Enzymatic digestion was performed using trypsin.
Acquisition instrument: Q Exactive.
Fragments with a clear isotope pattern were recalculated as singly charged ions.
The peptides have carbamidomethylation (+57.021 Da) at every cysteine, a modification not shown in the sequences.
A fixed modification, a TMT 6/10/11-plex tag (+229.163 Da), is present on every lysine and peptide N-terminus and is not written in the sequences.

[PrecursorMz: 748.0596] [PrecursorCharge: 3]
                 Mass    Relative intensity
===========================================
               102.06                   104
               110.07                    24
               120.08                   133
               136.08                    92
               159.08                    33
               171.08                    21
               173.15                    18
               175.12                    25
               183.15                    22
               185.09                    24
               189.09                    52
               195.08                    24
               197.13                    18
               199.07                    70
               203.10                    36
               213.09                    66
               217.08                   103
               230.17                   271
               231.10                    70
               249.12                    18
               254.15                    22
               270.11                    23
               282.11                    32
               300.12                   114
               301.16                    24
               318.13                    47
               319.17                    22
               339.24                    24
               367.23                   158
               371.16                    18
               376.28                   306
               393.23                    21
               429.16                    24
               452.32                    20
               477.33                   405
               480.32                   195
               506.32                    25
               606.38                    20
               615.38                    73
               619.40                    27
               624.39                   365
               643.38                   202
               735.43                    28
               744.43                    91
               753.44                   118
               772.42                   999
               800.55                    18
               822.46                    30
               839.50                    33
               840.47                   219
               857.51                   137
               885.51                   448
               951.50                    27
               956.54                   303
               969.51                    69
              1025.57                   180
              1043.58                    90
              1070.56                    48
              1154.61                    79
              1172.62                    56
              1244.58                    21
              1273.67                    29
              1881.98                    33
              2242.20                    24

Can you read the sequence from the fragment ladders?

The precursor's neutral mass is 2241.157 Da, given m/z 748.0596 and charge 3+.

From the C-terminus, the y series, with water plus one proton (19.018) as its origin:
y1 376.28: +357.26 = K(+229.16)
y2 477.33: +101.05 = T
y3 624.39: +147.06 = F
y4 753.44: +129.05 = E
y5 840.47: +87.03 = S
y6 969.51: +129.04 = maybe E
y7 1070.56: +101.05 = T
Subtract the last y ion from the whole peptide (MH+): 1171.60 = an open gap

b-ion series, N-terminus onward, starting at 1.007 (a proton):
b1 367.23: +366.22 = H with the terminal +229.16
b2 480.32: +113.09 = L/I
b3 643.38: +163.06 = Y
b4 772.42: +129.04 = E
b5 885.51: +113.09 = L/I
b6 956.54: +71.03 = A
b7 1043.58: +87.04 = S
b8 1172.62: +129.04 = E
b9 1273.67: +101.05 = T

Result: HLYELASET<129.04>SEFTK, incomplete where a mass is shown. L is written for L/I.

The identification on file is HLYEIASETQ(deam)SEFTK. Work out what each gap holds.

Q(deam) accounts for the 129.04 gap (calc. 129.043).
Whole peptide: calculated 2241.157 Da, measured 2241.157.

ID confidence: very high, 99%
Fragment matches:
m/z 376.28: y1
m/z 477.33: y2
m/z 624.39: y3
m/z 753.44: y4
m/z 840.47: y5
m/z 969.51: y6
m/z 1070.56: y7
m/z 367.23: b1
m/z 480.32: b2
m/z 643.38: b3
m/z 772.42: b4
m/z 885.51: b5
m/z 956.54: b6
m/z 1043.58: b7
m/z 1172.62: b8
m/z 1273.67: b9
m/z 606.38: y3-H2O
m/z 735.43: y4-H2O
m/z 822.46: y5-H2O
m/z 951.50: y6-H2O
m/z 1025.57: b7-H2O
m/z 1154.61: b8-H2O
m/z 339.24: a1
m/z 452.32: a2
m/z 615.38: a3
m/z 744.43: a4
m/z 857.51: a5
m/z 159.08: internal-AS
m/z 189.09: internal-SE-CO
m/z 199.07: internal-SE-H2O
m/z 203.10: internal-ET-CO
m/z 213.09: internal-ET-H2O
m/z 217.08: internal-SE
m/z 231.10: internal-ET
m/z 249.12: internal-FT
m/z 300.12: internal-SET-H2O
m/z 318.13: internal-SET
m/z 102.06: imm. E
m/z 110.07: imm. H
m/z 120.08: imm. F
m/z 136.08: imm. Y
m/z 230.17: cleaved tag